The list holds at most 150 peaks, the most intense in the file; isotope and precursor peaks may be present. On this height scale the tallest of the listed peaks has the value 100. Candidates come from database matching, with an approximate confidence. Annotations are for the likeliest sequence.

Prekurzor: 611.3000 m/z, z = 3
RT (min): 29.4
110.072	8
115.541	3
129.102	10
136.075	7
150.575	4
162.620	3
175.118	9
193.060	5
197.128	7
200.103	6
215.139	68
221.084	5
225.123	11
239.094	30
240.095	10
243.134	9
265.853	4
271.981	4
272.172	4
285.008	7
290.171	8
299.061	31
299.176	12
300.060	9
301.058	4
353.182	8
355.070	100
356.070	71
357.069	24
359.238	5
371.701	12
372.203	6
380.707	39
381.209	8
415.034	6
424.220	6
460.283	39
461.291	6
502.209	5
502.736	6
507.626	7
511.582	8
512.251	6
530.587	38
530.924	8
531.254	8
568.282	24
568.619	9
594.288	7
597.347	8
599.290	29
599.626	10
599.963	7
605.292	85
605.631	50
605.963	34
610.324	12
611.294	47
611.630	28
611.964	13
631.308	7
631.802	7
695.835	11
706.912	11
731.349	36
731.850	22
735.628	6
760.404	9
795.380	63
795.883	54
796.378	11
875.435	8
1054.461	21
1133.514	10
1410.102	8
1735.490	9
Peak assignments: {"605.292": "parent-H2O³⁺", "215.139": "a(2)", "795.380": "y(14)²⁺", "795.883": "y(14)²⁺ M+1", "605.631": "parent-H2O³⁺ M+1", "611.294": "parent³⁺", "460.283": "y(4)", "380.707": "y(6)²⁺", "530.587": "y(14)³⁺", "731.349": "y(12)²⁺", "605.963": "parent-H2O³⁺ M+2", "611.630": "parent³⁺ M+1", "568.282": "y(15)³⁺", "731.850": "y(12)²⁺ M+1", "1054.461": "b(10)-H2O", "611.964": "parent³⁺ M+2", "371.701": "y(6)-H2O²⁺", "299.176": "y(5)²⁺", "695.835": "y(11)²⁺", "225.123": "b(2)-H2O", "796.378": "y(14)²⁺ M+2", "1133.514": "y(9)", "568.619": "y(15)³⁺ M+1", "243.134": "b(2)", "760.404": "y(6)", "175.118": "y(1)", "353.182": "b(4)-H2O", "875.435": "y(7)", "381.209": "y(6)²⁺ M+1", "290.171": "y(5)-H2O²⁺", "531.254": "y(14)³⁺ M+2", "597.347": "y(5)", "511.582": "y(13)³⁺", "530.924": "y(14)³⁺ M+1", "110.072": "imm H", "136.075": "imm Y", "631.308": "y(10)²⁺", "372.203": "y(6)-H2O²⁺ M+1", "502.736": "y(8)²⁺", "200.103": "int GAA", "424.220": "b(5)-H2O", "359.238": "y(3)", "502.209": "int KEED"}
Interpretation: ELGAAEKEEDYHTALR (99%)
Modified residues: none
Bond coverage: 14 of 15
Neutral mass: 1830.878 Da

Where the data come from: The biological material was derived from Homo sapiens. Peptides were fragmented with HCD.